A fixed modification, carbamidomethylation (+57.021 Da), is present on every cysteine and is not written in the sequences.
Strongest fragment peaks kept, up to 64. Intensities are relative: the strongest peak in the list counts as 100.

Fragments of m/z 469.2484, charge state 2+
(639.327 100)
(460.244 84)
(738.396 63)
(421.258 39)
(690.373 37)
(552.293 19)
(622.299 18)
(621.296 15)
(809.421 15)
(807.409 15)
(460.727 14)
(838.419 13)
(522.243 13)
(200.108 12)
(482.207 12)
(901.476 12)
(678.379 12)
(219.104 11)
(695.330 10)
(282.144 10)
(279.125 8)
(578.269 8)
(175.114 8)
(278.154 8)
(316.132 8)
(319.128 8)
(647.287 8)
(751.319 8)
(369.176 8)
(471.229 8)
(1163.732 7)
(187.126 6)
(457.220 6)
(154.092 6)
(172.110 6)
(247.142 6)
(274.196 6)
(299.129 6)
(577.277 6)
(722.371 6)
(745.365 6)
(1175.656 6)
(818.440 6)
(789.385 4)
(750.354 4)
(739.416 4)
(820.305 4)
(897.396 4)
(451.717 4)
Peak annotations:
ion	m/z
y3+	421.258
y4+	552.293
y5+	639.327
y6+	738.396
y7+	809.421
y5-NH3+	622.299
b3-NH3+	282.144
b4-NH3+	369.176
b6-NH3+	647.287
b7-H2O+	745.365
a2+	172.110
precursor-H2O++	460.244
internal FV	247.142
Assignment: QAVSMFVR
Match probability: 0.99
PTMs: none; Calculated mass: 936.4851 Da; Mass error: -3.1 ppm; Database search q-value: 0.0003; Protein: Alpha-aminoadipic semialdehyde dehydrogenase (Aldh7a1, Q9DBF1); Organism: Mus musculus; Precursor neutral mass: 936.482 Da

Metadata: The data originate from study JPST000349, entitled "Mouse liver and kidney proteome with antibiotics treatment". This one is from Mus musculus. For digestion, trypsin was used. Note that the instrument was TripleTOF 5600.